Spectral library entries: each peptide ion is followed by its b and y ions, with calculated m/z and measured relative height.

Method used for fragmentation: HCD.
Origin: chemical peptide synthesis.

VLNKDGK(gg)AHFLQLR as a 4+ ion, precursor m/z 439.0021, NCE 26
175.119 1 y1+
213.160 7 b2+
288.203 1 y2+
407.240 3 y6++
416.262 5 y3+
442.759 2 y7++
476.269 12 y11+++
514.283 100 y12+++
529.346 6 y4+
539.294 1 b9++
551.978 100 y13+++
563.828 2 y8++
570.325 1 b5+
592.338 10 y9++
649.852 27 y10++
676.414 6 y5+
713.899 12 y11++
770.921 3 y12++
813.473 1 y6+
884.510 1 y7+

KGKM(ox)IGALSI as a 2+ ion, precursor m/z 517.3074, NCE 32
132.102 33 y1+
186.124 2 b2+
219.134 100 y2+
287.673 1 b5++
314.219 6 b3+
332.218 4 y3+
351.702 11 b7++
408.244 17 b8++
451.760 19 b9++
461.254 6 b4+
574.338 10 b5+
631.360 6 b6+
702.397 31 b7+
815.481 41 b8+
902.513 19 b9+
905.512 3 y9+

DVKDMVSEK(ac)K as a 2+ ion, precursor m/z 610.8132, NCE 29
147.113 11 y1+
215.103 7 b2+
317.218 27 y2+
343.198 4 b3+
446.261 4 y3+
458.225 12 b4+
503.766 100 y8++
533.293 25 y4+
553.300 52 y9++
589.265 6 b5+
632.361 20 y5+
688.333 6 b6+
763.402 22 y6+
878.429 74 y7+
904.408 4 b8+
1006.524 23 y8+
1074.514 4 b9+

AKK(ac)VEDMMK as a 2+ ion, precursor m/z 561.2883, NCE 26
147.113 23 y1+
200.139 27 b2+
278.153 10 y2+
370.245 27 b3+
409.194 25 y3+
461.722 4 y7++
469.313 8 b4+
524.221 11 y4+
525.770 32 y8++
598.356 5 b5+
653.263 19 y5+
713.383 20 b6+
752.332 48 y6+
844.423 12 b7+
922.437 100 y7+
975.464 16 b8+

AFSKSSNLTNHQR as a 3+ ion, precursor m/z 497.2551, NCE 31
175.119 25 y1+
219.113 25 b2+
220.622 7 y3++
303.178 20 y2+
306.145 3 b3+
328.167 10 y5++
361.677 5 b7++
384.709 12 y6++
440.236 29 y3+
441.731 7 y7++
468.743 5 b9++
485.247 15 y8++
528.763 49 y9++
554.279 54 y4+
592.810 34 y10++
608.304 3 b6+
636.326 100 y11++
655.327 53 y5+
709.860 24 y12++
722.347 32 b7+
768.411 7 y6+
835.431 7 b8+
882.454 5 y7+
1056.518 19 y9+

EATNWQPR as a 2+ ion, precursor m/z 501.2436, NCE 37
175.119 25 y1+
201.087 11 b2+
272.172 100 y2+
302.135 2 b3+
400.230 40 y3+
586.310 61 y4+
700.353 37 y5+
801.400 33 y6+
872.437 5 y7+

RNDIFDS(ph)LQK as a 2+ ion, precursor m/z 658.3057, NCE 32
147.113 100 y1+
271.151 11 b2+
275.171 33 y2+
386.178 60 b3+
388.255 18 y3+
499.262 45 b4+
555.254 16 y4+
646.331 68 b5+
761.358 74 b6+
930.433 7 y7+
1169.499 17 b9+

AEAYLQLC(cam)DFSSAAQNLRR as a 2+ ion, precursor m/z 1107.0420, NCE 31
175.119 67 y1+
272.124 67 b3+
575.310 100 y10++
1007.002 67 y17++
1149.612 100 y10+

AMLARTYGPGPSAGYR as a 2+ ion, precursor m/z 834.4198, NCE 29
175.119 65 y1+
203.085 34 b2+
316.169 32 b3+
395.204 7 y3+
543.307 36 b5+
650.326 10 y6+
676.839 10 y13++
804.400 56 y8+
807.418 34 b7+
861.421 100 y9+
864.440 43 b8+
1018.514 33 b10+
1024.485 52 y10+
1125.532 82 y11+
1202.599 12 b12+
1273.636 23 b13+
1330.657 12 b14+
1493.721 42 b15+

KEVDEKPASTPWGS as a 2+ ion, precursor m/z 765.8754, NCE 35
106.050 2 y1+
163.071 4 y2+
258.145 21 b2+
349.151 30 y3+
357.213 20 b3+
413.719 4 b7++
446.203 100 y4+
472.240 34 b4+
543.277 4 b10++
547.251 10 y5+
591.804 6 b11++
601.283 24 b5+
684.843 3 b12++
713.354 6 b13++
729.378 39 b6+
802.373 22 y8+
826.430 9 b7+
897.468 9 b8+
930.468 4 y9+
984.500 4 b9+
1059.510 6 y10+
1085.547 25 b10+
1174.537 4 y11+
1273.606 6 y12+
1402.649 1 y13+

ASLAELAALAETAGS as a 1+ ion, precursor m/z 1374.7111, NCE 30
272.160 6 b3+
335.156 2 y4+
343.198 12 b4+
464.199 1 y5+
472.240 20 b5+
535.236 2 y6+
585.324 37 b6+
648.320 2 y7+
656.361 80 b7+
719.357 1 y8+
727.398 100 b8+
840.483 47 b9+
911.520 21 b10+
1040.562 5 b11+
1141.610 2 b12+

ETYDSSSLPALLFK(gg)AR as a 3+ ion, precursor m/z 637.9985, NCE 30
175.119 6 y1+
231.098 8 b2+
246.156 11 y2+
318.185 8 y4++
374.727 7 y5++
431.269 4 y6++
488.294 30 y3+
509.188 3 b4+
515.314 77 y8++
571.856 7 y9++
596.220 2 b5+
615.372 2 y10++
635.362 96 y4+
702.404 3 y12++
748.446 66 y5+
759.917 8 y13++
770.284 4 b7+
861.531 35 y6+
883.368 6 b8+
932.568 23 y7+
1029.620 100 y8+
1051.458 3 b10+
1142.704 3 y9+
1229.736 2 y10+

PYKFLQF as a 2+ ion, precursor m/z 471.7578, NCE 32
166.086 100 y1+
261.123 38 b2+
294.145 24 y2+
325.189 12 b5++
389.218 54 b3+
407.229 9 y3+
536.287 54 b4+
554.297 5 y4+
649.371 27 b5+
682.392 53 y5+
777.429 14 b6+
845.456 53 y6+